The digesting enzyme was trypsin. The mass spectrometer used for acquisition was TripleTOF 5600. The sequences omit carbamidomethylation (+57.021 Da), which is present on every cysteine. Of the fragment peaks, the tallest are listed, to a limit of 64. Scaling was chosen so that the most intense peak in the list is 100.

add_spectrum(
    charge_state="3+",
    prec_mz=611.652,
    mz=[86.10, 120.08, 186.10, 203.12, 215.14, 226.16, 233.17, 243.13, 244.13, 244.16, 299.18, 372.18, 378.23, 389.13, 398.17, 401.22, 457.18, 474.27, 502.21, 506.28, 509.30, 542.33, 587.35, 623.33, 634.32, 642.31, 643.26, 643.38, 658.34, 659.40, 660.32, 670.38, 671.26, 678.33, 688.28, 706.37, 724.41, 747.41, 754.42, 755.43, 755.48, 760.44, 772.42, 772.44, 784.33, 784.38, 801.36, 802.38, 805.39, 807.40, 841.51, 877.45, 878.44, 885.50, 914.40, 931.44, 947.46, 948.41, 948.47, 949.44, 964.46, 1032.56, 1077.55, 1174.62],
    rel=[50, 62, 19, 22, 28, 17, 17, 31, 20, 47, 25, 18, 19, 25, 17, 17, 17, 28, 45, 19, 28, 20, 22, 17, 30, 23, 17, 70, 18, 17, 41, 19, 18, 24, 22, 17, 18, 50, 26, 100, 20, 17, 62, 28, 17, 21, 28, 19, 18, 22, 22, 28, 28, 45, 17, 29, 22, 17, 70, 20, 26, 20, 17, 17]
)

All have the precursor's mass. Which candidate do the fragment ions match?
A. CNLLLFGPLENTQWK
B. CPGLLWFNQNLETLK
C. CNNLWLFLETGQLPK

Answer: C
The counts of b and y ions that match are 1 for A, 0 for B and 10 for C.

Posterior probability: 0.99
Peak assignments:
86.10 L/I immonium
120.08 F immonium
244.16 y2+
389.13 b3+
502.21 b4+
542.33 y5+
643.38 y6+
671.26 b5-NH3+
688.28 b5+
754.42 y7-H2O+
772.42 y7+
801.36 b6+
885.50 y8+
1032.56 y9+